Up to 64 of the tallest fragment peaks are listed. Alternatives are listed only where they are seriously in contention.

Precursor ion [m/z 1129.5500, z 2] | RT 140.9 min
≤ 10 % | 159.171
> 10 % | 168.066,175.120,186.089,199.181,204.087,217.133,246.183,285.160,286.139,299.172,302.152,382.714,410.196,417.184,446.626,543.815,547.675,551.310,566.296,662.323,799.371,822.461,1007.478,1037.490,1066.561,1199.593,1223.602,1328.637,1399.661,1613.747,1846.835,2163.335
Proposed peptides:
  GQIIGN(+0.98)FQAFDEDTGLPAHAR - tentative
  GQIIGNFQ(+0.98)AFDEDTGLPAHAR - doubtful
Protein: Desmoglein-2 (DSG2, Q14126); Position in protein: 407-427
Fragment assignments, assuming the first: {"y_1+": 175.120, "y_5+": 551.310, "y_8+": 822.461, "y_12+": 1328.637, "y_13+": 1399.661, "y_17+": 1846.835, "b_2+": 186.089, "b_3+": 299.172, "b_6-H2O+": 566.296, "internal IGN(+0.98)": 286.139}

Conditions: Biological source: Homo sapiens. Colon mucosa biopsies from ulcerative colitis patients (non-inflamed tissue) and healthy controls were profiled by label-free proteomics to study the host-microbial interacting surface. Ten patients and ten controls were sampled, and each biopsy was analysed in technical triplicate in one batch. The sample: material: colon mucosa biopsy (sigmoid); clinical group: healthy control; method: nanoLC C18, Q Exactive Plus, positive DDA, label-free. The protease used was trypsin. Note that fragmentation was by HCD.